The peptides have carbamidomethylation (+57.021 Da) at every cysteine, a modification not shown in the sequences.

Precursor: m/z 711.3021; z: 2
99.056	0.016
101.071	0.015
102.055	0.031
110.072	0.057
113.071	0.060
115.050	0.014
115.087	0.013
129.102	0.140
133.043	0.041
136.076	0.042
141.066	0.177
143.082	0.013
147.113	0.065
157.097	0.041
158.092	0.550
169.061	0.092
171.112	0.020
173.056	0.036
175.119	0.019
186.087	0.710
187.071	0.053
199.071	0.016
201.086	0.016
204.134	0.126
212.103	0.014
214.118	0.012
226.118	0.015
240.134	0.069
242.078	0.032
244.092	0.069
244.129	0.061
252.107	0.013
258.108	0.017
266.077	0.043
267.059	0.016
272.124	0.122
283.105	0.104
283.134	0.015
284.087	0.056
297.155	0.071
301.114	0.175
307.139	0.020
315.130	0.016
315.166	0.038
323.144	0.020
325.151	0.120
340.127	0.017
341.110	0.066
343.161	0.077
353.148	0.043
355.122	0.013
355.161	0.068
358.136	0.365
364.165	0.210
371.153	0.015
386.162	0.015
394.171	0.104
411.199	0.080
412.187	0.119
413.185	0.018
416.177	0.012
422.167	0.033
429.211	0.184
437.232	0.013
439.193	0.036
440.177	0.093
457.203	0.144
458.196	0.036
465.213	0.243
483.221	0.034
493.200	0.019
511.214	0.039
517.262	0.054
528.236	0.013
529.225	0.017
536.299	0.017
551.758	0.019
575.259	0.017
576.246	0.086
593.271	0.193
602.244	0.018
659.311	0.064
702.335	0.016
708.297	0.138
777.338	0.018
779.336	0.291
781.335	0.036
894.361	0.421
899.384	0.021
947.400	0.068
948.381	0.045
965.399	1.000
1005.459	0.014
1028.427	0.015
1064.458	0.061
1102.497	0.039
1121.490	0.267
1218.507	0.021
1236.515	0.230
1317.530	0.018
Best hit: NADGVADADQTCGK 0.99
Mass error: +0.5 ppm
Intensity explained: 76%
Backbone bonds with an ion: 12 of 13
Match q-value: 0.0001
Source protein: VSP (GL50803_00136003, A8B3V9)
Location: 67-80
Taxon: Giardia intestinalis
Residues the ladder does not order: N1-A2
Ion assignments:
147.113: y1
204.134: y2
364.165: y3
465.213: y4
593.271: y5
708.297: y6
779.336: y7
894.361: y8
965.399: y9
1064.458: y10
1121.490: y11
1236.515: y12
186.087: b2
301.114: b3
358.136: b4
457.203: b5
528.236: b6
129.102: y1-18
575.259: y5-18
576.246: y5-17
948.381: y9-17
1218.507: y12-18
169.061: b2-17
283.105: b3-18
284.087: b3-17
340.127: b4-18
341.110: b4-17
439.193: b5-18
440.177: b5-17
511.214: b6-17
158.092: a2
429.211: a5
157.097: GV internal
171.112: VA internal
173.056: DG internal
187.071: AD internal
244.092: DQ internal
258.108: ADA internal
272.124: DGV internal
315.130: ADQ internal
343.161: ADGV internal
416.177: ADQT internal
101.071: Imm-Q
133.043: Imm-C(cam)

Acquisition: Material from Giardia lamblia ATCC 50803 was analysed. Conditions of this sample: material: trophozoite cells; medium: TYI-S-33; strain: WB-C6; genotype: parental, metronidazole sensitive. The proteins were cleaved with trypsin. The mass spectrometer used was Q Exactive Plus, with HCD as the fragmentation method.